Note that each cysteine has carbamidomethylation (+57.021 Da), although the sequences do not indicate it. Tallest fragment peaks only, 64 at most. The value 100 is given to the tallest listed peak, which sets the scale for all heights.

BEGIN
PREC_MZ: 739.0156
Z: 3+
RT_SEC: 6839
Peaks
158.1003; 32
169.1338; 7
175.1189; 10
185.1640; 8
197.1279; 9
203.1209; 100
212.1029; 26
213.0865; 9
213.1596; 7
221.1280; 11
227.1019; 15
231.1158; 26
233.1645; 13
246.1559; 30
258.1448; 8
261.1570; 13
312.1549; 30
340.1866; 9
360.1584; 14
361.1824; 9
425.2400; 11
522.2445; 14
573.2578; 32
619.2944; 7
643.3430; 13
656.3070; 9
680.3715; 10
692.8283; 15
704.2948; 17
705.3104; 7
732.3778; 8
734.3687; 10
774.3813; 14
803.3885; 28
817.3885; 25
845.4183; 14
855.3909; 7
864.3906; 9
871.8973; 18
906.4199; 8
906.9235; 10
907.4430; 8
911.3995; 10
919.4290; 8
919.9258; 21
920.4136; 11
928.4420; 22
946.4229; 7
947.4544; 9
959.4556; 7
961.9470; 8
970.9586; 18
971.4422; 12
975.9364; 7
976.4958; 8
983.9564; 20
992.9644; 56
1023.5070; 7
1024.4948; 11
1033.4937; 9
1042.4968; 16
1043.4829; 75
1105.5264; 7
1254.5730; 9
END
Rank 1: MVELCDVILTSLPSSNAAEK plus a calcium ion in place of two protons (+37.947 Da), site not determined
Match confidence: 0.40
Other contenders: none of these (prob. 0.60)
Measured neutral mass: 2214.025 Da
Annotated peaks:
- y8, 803.3885
- y16 2+, 871.8973
- y17 2+ +L, 928.4420
- y17 3+, 619.2944
- y18 2+ +E, 992.9644
- y19 2+ +V, 1042.4968
- b2 +MV, 231.1158
- b3 +E, 360.1584
- y2-H2O, 258.1448
- y17-H2O 2+, 919.4290
- y17-NH3 2+, 919.9258
- y18-H2O 2+, 983.9564
- y19-H2O 2+, 1033.4937
- a2, 203.1209

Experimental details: The sample was prepared from Bacillus atrophaeus ATCC 9372. The sample: strain: ATCC 9372; material: spores; extract: SDS-PAGE single band, trypsin digest. Enzyme: trypsin. Instrument: Q Exactive HF.